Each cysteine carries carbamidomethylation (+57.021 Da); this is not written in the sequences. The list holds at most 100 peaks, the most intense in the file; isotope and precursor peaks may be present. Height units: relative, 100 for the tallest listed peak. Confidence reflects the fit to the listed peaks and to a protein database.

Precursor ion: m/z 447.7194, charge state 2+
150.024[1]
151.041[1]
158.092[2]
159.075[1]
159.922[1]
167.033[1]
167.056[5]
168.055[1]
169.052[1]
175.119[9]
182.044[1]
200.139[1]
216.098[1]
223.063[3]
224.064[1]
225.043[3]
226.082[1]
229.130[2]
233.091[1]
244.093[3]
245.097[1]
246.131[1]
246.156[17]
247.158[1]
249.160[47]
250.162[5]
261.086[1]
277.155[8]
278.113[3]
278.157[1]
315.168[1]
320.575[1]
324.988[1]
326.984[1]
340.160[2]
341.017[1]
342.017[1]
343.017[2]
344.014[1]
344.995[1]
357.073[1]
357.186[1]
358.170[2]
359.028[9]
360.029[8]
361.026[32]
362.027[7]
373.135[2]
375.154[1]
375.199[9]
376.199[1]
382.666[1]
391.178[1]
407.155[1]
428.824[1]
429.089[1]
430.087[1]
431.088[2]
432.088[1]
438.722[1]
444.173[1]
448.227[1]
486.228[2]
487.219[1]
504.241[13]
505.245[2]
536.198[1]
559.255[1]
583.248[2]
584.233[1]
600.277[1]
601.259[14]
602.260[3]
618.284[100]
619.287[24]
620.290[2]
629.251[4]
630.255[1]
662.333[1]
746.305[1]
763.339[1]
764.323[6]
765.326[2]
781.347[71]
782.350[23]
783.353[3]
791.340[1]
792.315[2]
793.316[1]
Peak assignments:
158.092: y1-NH3
175.119: y1
216.098: NE-CO internal
226.082: NE-H2O internal
229.130: y2-NH3
244.093: NE internal
245.097: NE internal isotope
246.156: y2
247.158: y2 isotope
249.160: a2
250.162: a2 isotope
277.155: b2
278.113: YN internal
278.157: b2 isotope
357.186: y3-H2O
358.170: y3-NH3
373.135: NEE internal
375.199: y3
376.199: y3 isotope
382.666: y6-NH3 2+
391.178: y6 2+
407.155: YNE internal
444.173: NEEA internal
486.228: y4-H2O
487.219: y4-NH3
504.241: y4
505.245: y4 isotope
536.198: YNEE internal
600.277: y5-H2O
601.259: y5-NH3
602.260: y5-NH3 isotope
618.284: y5
619.287: y5 isotope
620.290: y5 2nd isotope
763.339: y6-H2O
764.323: y6-NH3
765.326: y6-NH3 isotope
781.347: y6
782.350: y6 isotope
783.353: y6 2nd isotope
Assignment: IYNEEAR (prob. 0.99)
PTMs: none | Chemical formula: C38H59N11O14 | Backbone bonds with an ion: 6 of 6 | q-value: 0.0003 | From protein: Chaperonin GroEL (groEL, O67943) | Residues: 7-13 | Measured neutral mass: 893.424 Da | Termini: one end was not made by the enzyme | Order not shown by the fragments: none

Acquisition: Sample origin: Aquifex aeolicus. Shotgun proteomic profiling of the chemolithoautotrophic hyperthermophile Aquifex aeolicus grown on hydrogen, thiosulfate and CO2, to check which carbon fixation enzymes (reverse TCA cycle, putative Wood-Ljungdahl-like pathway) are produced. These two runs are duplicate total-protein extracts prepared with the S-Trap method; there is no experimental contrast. Conditions of this sample: strain: VF5; material: cells; medium: SME mineral medium with thiosulfate under H2/CO2; time: late exponential phase; extract: total protein extract (5% SDS), S-Trap digestion. Peptides were produced with trypsin as the protease. MS instrument: Q Exactive | fragmentation: HCD.